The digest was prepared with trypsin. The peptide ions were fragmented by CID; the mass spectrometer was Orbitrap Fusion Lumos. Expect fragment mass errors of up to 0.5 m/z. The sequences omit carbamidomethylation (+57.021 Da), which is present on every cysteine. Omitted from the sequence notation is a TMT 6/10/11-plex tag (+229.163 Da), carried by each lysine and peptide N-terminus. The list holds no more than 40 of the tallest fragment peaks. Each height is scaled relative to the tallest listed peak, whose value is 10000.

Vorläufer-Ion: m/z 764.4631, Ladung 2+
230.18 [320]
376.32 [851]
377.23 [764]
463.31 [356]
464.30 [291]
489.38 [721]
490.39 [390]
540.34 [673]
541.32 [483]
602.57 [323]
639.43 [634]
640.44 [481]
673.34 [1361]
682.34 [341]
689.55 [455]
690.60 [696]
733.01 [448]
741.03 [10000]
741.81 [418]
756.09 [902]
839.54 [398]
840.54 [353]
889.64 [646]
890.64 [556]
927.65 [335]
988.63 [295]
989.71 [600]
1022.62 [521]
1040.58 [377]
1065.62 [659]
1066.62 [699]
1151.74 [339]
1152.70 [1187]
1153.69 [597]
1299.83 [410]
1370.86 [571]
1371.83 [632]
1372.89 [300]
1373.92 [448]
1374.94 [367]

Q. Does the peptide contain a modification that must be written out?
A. No, none to report.

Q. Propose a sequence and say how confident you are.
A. FYVEASILK
Confidence in the match: 99%
Next best: none

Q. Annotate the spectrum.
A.
376.32	y1
377.23	b1
489.38	y2
540.34	b2
602.57	y3
639.43	b3
689.55	y4
839.54	b5
889.64	y6
988.63	y7
1022.62	b7-NH3
1151.74	y8
1152.70	b8
1153.69	b8 isotope